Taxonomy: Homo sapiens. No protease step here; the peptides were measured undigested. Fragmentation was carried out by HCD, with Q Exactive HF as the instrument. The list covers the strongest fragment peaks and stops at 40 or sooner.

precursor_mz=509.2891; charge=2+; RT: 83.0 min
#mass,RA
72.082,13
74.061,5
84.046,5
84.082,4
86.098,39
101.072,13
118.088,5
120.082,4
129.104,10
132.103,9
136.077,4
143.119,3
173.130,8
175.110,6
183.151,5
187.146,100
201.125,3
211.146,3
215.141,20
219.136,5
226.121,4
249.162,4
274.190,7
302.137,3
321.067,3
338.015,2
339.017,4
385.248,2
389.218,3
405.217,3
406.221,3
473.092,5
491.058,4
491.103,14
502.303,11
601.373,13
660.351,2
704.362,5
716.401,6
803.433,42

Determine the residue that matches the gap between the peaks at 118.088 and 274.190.
Observed difference: 156.102. Matching residue: arginine (R). Residue mass: 156.101.

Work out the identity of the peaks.
118.088 [y1], 274.190 [y2], 389.218 [y3], 502.303 [y4], 601.373 [y5], 716.401 [y6], 803.433 [y7], 215.141 [b2], 74.061 [a1], 187.146 [a2], 173.130 [internal LS-CO], 201.125 [internal LS], 302.137 [internal SDV], 72.082 [V immonium], 86.098 [L/I immonium]

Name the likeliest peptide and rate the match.
TLSDVLDRV (0.99)

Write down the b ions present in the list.
b2.

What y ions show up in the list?
y1, y2, y3, y4, y5, y6 and y7.